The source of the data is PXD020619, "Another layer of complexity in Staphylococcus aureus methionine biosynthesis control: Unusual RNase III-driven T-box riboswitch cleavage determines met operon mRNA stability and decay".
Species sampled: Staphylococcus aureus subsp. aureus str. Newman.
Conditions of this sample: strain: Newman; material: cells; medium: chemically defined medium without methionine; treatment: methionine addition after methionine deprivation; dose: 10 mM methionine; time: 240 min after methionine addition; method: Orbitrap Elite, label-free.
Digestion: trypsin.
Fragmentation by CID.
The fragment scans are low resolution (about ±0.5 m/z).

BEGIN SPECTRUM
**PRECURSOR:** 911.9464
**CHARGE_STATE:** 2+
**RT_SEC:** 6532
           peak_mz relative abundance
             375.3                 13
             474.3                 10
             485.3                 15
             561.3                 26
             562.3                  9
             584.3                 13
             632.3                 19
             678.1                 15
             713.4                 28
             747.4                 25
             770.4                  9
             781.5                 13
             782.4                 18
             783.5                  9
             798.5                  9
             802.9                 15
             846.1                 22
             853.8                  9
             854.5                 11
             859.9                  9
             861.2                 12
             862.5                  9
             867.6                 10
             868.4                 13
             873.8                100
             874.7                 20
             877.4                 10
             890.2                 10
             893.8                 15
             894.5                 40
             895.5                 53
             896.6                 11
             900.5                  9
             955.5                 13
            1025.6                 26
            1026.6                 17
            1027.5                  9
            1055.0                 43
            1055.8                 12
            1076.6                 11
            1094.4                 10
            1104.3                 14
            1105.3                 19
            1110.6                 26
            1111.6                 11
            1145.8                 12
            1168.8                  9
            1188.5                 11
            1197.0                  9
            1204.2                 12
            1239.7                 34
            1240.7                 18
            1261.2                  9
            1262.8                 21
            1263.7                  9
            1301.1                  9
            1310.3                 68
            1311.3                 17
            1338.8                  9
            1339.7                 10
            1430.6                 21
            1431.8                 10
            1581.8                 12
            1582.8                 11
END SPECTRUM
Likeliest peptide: (+57.02)-ALGDAVESIYDASVNKN
Confidence: moderate, 70%
Precursor neutral mass: 1821.878 Da
Fragment matches: y(3) = 375.3; y(4) = 474.3; y(5) = 561.3; y(6) = 632.3; y(7) = 747.4; y(10) = 1110.6; y(11) = 1239.7; y(12) = 1338.8; y(15) = 1581.8; b(5) = 485.3; b(6) = 584.3; b(7) = 713.4; b(10) = 1076.6; b(12) = 1262.8; b(16)^2+ = 846.1; b(8)-H2O = 782.4; b(9)-H2O = 895.5; b(14)-H2O = 1430.6; y(5) M+1 = 562.3; b(8)-H2O M+1 = 783.5; b(9)-H2O M+1 = 896.6; y(10) M+1 = 1111.6; y(11) M+1 = 1240.7; b(12) M+1 = 1263.7; y(15) M+1 = 1582.8